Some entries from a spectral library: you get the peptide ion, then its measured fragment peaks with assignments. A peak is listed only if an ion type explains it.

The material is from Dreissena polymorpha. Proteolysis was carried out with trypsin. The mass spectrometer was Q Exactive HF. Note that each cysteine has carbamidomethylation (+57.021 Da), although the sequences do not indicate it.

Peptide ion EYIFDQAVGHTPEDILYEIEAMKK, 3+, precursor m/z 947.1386
195.087 56 int(GH)
215.139 178 int(EI-28)
243.134 158 int(EI)
260.142 64 int(MK)
265.118 999 a2
275.102 208 b2-18
275.207 64 y2
293.113 928 b2
296.135 167 int(GHT)
315.128 66 int(DQA)
342.129 142 int(PED)
342.202 59 int(DIL)
388.185 179 b3-18
406.196 208 b3
406.251 108 y3
462.196 61 int(FDQA)
477.282 174 y4
535.251 57 b4-18
606.321 172 y5
719.423 209 y6
848.455 251 y7
849.397 130 b15-18^2+
928.456 51 y16-18^2+
937.470 66 y16^2+
1011.515 449 y8
1124.611 232 y9
1217.589 142 b21^2+
1237.674 149 y10
1274.150 61 y22^2+
1274.650 110 y22^2+ M+1
1578.805 470 y13
1584.688 57 b14-18
1679.842 65 y14
1873.927 62 y16
How sure: secure, 99%

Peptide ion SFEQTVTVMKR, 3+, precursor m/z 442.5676
101.071 23 imm(Q)
102.055 71 imm(E)
120.081 405 imm(F)
158.092 25 y1-17
175.119 270 y1
207.113 999 a2
235.108 105 b2
303.214 58 y2
317.688 76 y5^2+
417.229 44 y3-17
434.254 164 y3
472.770 56 y8-18^2+
473.264 51 y8-17^2+
533.323 153 y4
634.370 479 y5
733.433 155 y6
834.489 228 y7
How sure: secure, 99%